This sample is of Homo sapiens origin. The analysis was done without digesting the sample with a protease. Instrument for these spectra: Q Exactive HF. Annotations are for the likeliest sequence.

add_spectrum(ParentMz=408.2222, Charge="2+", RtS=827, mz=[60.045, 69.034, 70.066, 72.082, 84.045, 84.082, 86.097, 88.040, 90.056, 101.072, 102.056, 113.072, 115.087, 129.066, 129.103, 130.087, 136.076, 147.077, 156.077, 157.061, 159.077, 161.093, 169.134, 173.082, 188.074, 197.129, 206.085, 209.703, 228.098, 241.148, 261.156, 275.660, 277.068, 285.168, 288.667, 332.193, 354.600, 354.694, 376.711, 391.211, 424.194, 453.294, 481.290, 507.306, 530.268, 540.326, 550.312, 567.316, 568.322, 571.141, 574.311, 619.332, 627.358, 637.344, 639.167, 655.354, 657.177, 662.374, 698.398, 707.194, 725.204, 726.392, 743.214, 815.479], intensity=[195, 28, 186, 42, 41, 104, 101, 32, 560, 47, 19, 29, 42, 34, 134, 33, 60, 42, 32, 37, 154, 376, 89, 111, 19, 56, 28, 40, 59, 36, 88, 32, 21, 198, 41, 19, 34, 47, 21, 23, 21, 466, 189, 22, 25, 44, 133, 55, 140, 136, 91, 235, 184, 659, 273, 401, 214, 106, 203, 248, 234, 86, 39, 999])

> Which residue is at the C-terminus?
A, alanine.

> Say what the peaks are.
60.045 (Imm-S), 70.066 (Imm-P), 72.082 (Imm-V), 90.056 (y1), 101.072 (a2), 129.066 (b2), 161.093 (y2), 241.148 (b5++), 275.660 (b6-H2O++), 285.168 (b3), 354.694 (b8-H2O++), 453.294 (a5), 481.290 (b5), 540.326 (a6), 550.312 (b6-H2O), 568.322 (b6), 627.358 (a7), 637.344 (b7-H2O), 655.354 (b7), 698.398 (a8), 726.392 (b8)

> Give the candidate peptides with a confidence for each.
GARPVSSAA
P(correct): 99%

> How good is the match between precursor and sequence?
The calculated m/z is 408.2221, so the error is +0.2 ppm.

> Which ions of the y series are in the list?
y1 and y2.

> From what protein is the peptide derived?
Keratin, type I cytoskeletal 18 (KRT18, P05783), residues 25 to 33.

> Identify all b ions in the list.
b2, b3, b5, b6, b7 and b8.